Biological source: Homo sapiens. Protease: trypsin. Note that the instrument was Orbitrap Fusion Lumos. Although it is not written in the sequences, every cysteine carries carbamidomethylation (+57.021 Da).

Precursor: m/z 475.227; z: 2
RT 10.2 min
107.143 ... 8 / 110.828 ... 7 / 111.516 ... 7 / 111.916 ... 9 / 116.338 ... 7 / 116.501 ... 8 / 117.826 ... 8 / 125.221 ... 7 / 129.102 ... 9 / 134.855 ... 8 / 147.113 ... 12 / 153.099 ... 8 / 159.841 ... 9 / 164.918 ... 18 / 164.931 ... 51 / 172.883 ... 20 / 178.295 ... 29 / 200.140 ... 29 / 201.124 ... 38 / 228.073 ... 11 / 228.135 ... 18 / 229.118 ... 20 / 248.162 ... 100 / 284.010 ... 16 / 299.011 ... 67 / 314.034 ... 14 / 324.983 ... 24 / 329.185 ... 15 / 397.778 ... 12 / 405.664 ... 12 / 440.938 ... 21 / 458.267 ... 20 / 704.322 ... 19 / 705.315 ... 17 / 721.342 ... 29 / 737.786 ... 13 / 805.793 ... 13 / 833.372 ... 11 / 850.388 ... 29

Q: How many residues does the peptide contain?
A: Residues: 8.

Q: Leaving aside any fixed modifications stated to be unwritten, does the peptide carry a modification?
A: The answer is no.

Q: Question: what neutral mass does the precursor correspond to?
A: 948.439 Da = 2 × (m/z − 1.00728).

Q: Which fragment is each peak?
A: 129.10 (y1-H2O), 147.11 (y1), 201.12 (a2), 229.12 (b2), 248.16 (y2), 329.19 (a3), 704.32 (y6-NH3), 721.34 (y6), 850.39 (y7)

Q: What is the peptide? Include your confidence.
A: VEQDTETK, strong